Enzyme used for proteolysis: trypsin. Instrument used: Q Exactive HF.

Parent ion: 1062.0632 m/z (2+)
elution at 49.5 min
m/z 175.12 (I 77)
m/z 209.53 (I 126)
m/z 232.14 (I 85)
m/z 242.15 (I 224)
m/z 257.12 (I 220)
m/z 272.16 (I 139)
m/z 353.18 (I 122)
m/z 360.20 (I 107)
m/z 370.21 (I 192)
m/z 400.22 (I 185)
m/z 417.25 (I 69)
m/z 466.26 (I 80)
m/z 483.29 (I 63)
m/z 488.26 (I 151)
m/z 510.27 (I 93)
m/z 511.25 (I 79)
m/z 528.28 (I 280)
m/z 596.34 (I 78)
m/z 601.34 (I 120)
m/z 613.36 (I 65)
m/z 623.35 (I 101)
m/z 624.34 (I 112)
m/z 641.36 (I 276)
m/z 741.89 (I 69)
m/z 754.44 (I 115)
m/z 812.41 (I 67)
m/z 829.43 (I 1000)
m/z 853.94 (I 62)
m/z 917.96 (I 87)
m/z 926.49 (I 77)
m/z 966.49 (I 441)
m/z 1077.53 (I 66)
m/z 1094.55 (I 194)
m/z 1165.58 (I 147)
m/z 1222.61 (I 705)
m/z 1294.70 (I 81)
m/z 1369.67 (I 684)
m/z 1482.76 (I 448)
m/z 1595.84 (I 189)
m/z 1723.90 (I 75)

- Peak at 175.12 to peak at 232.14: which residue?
  That is a gap of 57.02, so it matches glycine (G) (residue mass 57.02).

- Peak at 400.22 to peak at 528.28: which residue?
  The separation is 128.06, consistent with glutamine (Q) at residue mass 128.06.

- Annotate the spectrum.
  175.12 -> y1 | 232.14 -> y2 | 360.20 -> y3 | 488.26 -> y4 | 601.34 -> y5 | 829.43 -> y7 | 966.49 -> y8 | 1094.55 -> y9 | 1165.58 -> y10 | 1222.61 -> y11 | 1369.67 -> y12 | 1482.76 -> y13 | 741.89 -> y13++ | 1595.84 -> y14 | 1723.90 -> y15 | 926.49 -> y16++ | 272.16 -> b3 | 400.22 -> b4 | 528.28 -> b5 | 641.36 -> b6 | 754.44 -> b7 | 1294.70 -> b12 | 812.41 -> y7-NH3 | 1077.53 -> y9-NH3 | 853.94 -> y15-NH3++ | 510.27 -> b5-H2O | 511.25 -> b5-NH3 | 623.35 -> b6-H2O | 624.34 -> b6-NH3 | 613.36 -> a6 | 242.15 -> internal IQ | 257.12 -> internal QQ | 370.21 -> internal IQQ | 483.29 -> internal IQQL

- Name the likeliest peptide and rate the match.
  * SAIQQLLFGAQHPMLQQGR (0.99)

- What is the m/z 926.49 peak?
  The peak at m/z 926.49 is y16++: the last 16 residues (QQLLFGAQHPMLQQGR), charge 2+.